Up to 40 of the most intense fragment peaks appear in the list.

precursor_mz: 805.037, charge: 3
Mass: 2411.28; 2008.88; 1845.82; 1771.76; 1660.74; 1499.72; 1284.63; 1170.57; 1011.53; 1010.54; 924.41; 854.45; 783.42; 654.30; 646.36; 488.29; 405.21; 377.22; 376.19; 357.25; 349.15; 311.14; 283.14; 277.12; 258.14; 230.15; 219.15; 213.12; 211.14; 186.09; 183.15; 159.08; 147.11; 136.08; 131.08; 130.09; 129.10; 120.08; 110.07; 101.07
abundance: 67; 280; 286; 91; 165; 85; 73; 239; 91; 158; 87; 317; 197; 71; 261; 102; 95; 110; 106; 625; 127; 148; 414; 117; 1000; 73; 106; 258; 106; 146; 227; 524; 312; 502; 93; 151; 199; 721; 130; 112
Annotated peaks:
147.11: y1 +K
357.25: y3 +PI
488.29: y4 +M
646.36: y6 +SA
783.42: y7 +H
854.45: y8 +A
1010.54: y10 +GV
1170.57: y11 +C[Carbamidomethyl]
1499.72: y14 +SEL
1845.82: y17 +GQ[Deamidated]C[Carbamidomethyl]
2008.88: y18 +Y
159.08: b2 +TG
258.14: b3 +V
405.21: b4 +F
129.10: y1-H2O
130.09: y1-NH3
1771.76: y16-NH3
131.08: a2
230.15: a3
377.22: a4
183.15: internal PI-CO
211.14: internal PI
283.14: internal FY-CO
311.14: internal FY
110.07: Imm-H
120.08: Imm-F
136.08: Imm-Y
Rank 1: TGVFYGQ[Deamidated]C[Carbamidomethyl]SELC[Carbamidomethyl]GVAHSAMPIK
Match probability: 70%
Observed mass: 2412.089 Da

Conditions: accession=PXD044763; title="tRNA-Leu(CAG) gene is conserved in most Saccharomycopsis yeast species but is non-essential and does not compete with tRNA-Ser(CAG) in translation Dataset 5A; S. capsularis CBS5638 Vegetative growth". The material is from Saccharomycopsis capsularis. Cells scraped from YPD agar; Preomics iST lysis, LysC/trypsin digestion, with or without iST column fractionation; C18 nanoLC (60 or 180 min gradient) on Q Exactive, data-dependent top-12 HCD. Sample conditions: strain: CBS5638; material: cells; time: 3 days (vegetative growth); medium: YPD agar. Digest: trypsin. The mass spectrometer used for acquisition was Q Exactive. These are deconvoluted peaks, so an ion of higher charge, the precursor included, can appear at its 1+ m/z.